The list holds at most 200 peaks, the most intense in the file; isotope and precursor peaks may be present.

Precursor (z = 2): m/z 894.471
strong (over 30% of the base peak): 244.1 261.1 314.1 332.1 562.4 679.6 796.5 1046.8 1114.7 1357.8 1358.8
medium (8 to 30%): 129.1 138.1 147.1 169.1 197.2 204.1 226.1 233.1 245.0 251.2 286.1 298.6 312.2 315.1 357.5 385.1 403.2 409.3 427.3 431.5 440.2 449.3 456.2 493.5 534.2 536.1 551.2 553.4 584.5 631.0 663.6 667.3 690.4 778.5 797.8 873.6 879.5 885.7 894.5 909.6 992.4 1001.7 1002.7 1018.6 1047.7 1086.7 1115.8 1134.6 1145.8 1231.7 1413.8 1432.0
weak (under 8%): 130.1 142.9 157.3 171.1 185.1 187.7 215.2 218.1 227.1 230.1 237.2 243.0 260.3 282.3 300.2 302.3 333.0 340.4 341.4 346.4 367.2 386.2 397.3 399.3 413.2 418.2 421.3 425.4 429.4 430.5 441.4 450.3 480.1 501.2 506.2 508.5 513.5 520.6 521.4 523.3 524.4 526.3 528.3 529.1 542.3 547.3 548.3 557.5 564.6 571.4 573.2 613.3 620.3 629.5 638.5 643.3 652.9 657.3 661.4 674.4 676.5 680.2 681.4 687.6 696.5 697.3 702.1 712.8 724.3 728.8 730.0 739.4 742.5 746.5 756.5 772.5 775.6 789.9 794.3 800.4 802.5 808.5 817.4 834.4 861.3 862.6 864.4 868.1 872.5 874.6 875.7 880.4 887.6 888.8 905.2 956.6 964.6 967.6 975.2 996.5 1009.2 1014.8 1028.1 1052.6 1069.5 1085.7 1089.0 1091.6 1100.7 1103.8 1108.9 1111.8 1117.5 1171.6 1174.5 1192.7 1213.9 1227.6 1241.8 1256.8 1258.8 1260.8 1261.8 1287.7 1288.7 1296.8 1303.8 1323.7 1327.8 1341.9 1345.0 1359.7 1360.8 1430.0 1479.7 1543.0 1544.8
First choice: EMAVPDVHLPDVQLPK, almost certain, 98%
Formula: C80H130N20O24S
Theoretical neutral mass: 1786.9288 Da
Matched intensity: 42%
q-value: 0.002
Species: Mus musculus
Neutral mass: 1786.927 Da
Identified fragments: 1357.8 (y12); 244.1 (y2); 332.1 (b3); 796.5 (y7); 679.6 (y12^2); 261.1 (b2); 1358.8 (y12 isotope); 314.1 (b3-H2O); 1046.8 (y9); 233.1 (a2); 992.4 (b9); 226.1 (y2-H2O); 909.6 (y8); 1145.8 (y10); 403.2 (a4); 885.7 (prec-H2O^2); 440.2 (b8^2); 631.0 (y11^2); 147.1 (y1); 584.5 (y5); 1047.7 (y9 isotope); 879.5 (b8); 431.5 (b4 or b8-H2O^2); 1413.8 (b13-H2O); 129.1 (y1-H2O); 778.5 (y7-H2O); 243.0 (b2-H2O); 528.3 (b5); 880.4 (b8 isotope); 413.2 (b4-H2O); 643.3 (b6); 742.5 (b7); 1260.8 (y11); 1544.8 (b14); 724.3 (b7-H2O)

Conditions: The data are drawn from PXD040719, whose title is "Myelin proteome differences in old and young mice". The sample was prepared from Mus musculus. Sample conditions: strain: C57BL/6J; material: sciatic nerve myelin fraction (pooled nerves); extract: myelin isolated by sucrose gradient ultracentrifugation. The protease used was trypsin. Instrument: Orbitrap Fusion Lumos; fragmentation: HCD. Fragment m/z values are accurate only to about 0.5.